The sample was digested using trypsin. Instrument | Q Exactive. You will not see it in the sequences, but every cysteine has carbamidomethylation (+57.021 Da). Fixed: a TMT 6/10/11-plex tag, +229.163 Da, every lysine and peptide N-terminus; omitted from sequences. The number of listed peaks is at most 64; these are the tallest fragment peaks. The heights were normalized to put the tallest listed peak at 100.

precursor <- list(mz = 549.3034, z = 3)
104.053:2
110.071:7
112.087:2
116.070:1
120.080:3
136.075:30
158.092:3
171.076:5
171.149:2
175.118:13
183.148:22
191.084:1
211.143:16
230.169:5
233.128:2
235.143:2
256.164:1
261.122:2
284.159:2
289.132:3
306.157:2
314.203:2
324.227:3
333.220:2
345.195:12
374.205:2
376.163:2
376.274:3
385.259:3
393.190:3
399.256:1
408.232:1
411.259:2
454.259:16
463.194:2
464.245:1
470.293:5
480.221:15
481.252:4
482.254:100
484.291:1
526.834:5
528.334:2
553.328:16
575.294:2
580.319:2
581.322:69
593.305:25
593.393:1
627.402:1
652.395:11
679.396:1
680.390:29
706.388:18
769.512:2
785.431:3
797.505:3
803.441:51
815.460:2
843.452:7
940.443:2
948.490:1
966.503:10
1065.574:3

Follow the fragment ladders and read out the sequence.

With a charge of 3+, the precursor at m/z 549.3034 amounts to 1644.888 Da as a neutral molecule.

With water plus a proton (19.018) as the starting point, the y ladder from the C-terminus reads:
y1 175.118: +156.100 = R
y2 306.157: +131.039 = M
y3 393.190: +87.033 = S
y4 480.221: +87.031 = S
y5 593.305: +113.084 = L/I
y6 706.388: +113.083 = L/I
y7 803.441: +97.053 = P
y8 966.503: +163.062 = Y
y9 1065.574: +99.071 = V
From the end of the y ladder to the whole peptide (MH+): 580.32 = a gap, not read here

The b series goes from the N-terminus, and its starting value is a proton (1.007):
b1 345.195: +344.188 = D with the terminal +229.16
b2 482.254: +137.059 = H
b3 581.322: +99.068 = V
b4 680.390: +99.068 = V
b5 843.452: +163.062 = Y

The match is DHVVYPLLSSMR (calculated mass 1644.886 Da). Caveat: nothing in these steps tells L from I.

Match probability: 0.99
What each peak is:
m/z 175.118: y1
m/z 306.157: y2
m/z 393.190: y3
m/z 480.221: y4
m/z 593.305: y5
m/z 706.388: y6
m/z 803.441: y7
m/z 966.503: y8
m/z 1065.574: y9
m/z 345.195: b1
m/z 482.254: b2
m/z 581.322: b3
m/z 680.390: b4
m/z 843.452: b5
m/z 158.092: y1-NH3
m/z 289.132: y2-NH3
m/z 376.163: y3-NH3
m/z 463.194: y4-NH3
m/z 575.294: y5-H2O
m/z 785.431: y7-H2O
m/z 948.490: y8-H2O
m/z 464.245: b2-H2O
m/z 454.259: a2
m/z 553.328: a3
m/z 652.395: a4
m/z 815.460: a5
m/z 183.148: int(PL-CO)
m/z 211.143: int(PL)
m/z 233.128: int(YP-CO)
m/z 261.122: int(YP)
m/z 314.203: int(LLS)
m/z 324.227: int(PLL)
m/z 374.205: int(YPL)
m/z 411.259: int(PLLS)
m/z 104.053: immonium M
m/z 110.071: immonium H
m/z 112.087: immonium R-NH3
m/z 136.075: immonium Y
m/z 230.169: whole tag